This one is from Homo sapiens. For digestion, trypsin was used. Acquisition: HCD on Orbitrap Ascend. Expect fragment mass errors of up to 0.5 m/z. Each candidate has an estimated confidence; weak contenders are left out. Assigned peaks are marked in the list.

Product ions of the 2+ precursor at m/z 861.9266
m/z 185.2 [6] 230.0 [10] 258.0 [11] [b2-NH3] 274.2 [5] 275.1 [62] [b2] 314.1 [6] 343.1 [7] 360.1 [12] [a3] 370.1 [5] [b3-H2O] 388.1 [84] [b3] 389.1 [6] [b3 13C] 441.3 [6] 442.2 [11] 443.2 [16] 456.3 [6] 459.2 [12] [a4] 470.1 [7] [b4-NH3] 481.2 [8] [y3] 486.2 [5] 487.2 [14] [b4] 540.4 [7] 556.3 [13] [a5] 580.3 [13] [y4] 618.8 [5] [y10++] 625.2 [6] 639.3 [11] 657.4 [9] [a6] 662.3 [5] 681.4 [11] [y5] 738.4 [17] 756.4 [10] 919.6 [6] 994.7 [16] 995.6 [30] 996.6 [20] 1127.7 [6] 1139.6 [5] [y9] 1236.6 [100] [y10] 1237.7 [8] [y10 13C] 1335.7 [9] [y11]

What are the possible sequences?
C(+57.02)NLVPTDEITVYYK(+8.01)
Match confidence: secure

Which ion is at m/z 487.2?
The ion b4 accounts for m/z 487.2: the first 4 residues (CNLV), charge 1+.

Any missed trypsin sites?
No site was missed.

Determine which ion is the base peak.
The annotation at m/z 1236.6 is y10, which stands for the last 10 residues (PTDEITVYYK), charge 1+.

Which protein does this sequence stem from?
Isoleucine--tRNA ligase, cytoplasmic (IARS1, P41252), residues 1001 to 1014.